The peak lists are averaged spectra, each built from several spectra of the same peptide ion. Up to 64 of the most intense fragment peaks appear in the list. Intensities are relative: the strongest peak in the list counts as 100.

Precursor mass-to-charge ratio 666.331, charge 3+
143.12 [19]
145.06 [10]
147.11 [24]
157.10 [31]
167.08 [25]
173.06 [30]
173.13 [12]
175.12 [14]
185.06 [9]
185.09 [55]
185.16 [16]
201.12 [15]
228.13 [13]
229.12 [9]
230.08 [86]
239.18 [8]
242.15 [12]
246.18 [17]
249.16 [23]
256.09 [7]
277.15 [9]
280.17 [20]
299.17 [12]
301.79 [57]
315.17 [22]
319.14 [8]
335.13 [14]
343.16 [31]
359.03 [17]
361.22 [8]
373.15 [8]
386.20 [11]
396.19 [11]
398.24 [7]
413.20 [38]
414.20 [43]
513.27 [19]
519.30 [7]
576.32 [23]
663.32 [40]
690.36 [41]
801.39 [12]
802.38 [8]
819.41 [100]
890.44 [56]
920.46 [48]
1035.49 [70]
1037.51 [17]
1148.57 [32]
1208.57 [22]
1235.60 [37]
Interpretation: DGGLAVLYGNFAENGC[Carbamidomethyl]IVK 0.99
Modified residues: carbamidomethylation on C16
Molecular formula: C88H137N23O28S
Calculated monoisotopic mass: 1995.9724 Da
Matched intensity: 53%
Cleavages seen: 14 of 18
Protein match: Dihydroxy-acid dehydratase (ilvD, P05791)
Residues whose order the peaks leave open: D1-G2, L7-Y8, G9-N10, C16-I17
Labelled peaks:
| m/z | ion |
|---|---|
| 145.06 | a2 |
| 147.11 | y1 |
| 173.06 | b2 |
| 228.13 | internal GGL |
| 230.08 | b3 |
| 242.15 | internal GLA |
| 246.18 | y2 |
| 249.16 | internal LY-CO |
| 277.15 | internal LY |
| 299.17 | internal GGLA |
| 315.17 | a4 |
| 319.14 | internal GNF |
| 335.13 | internal YGN |
| 343.16 | b4 |
| 386.20 | a5 |
| 396.19 | b5-H2O |
| 414.20 | b5 |
| 513.27 | b6 |
| 519.30 | y4 |
| 576.32 | y5 |
| 690.36 | y6 |
| 801.39 | y7-H2O |
| 802.38 | y7-NH3 |
| 819.41 | y7 |
| 890.44 | y8 |
| 1037.51 | y9 |
| 1208.57 | y11 |

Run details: The sample derives from Escherichia coli. The technique used to fragment the peptides was HCD.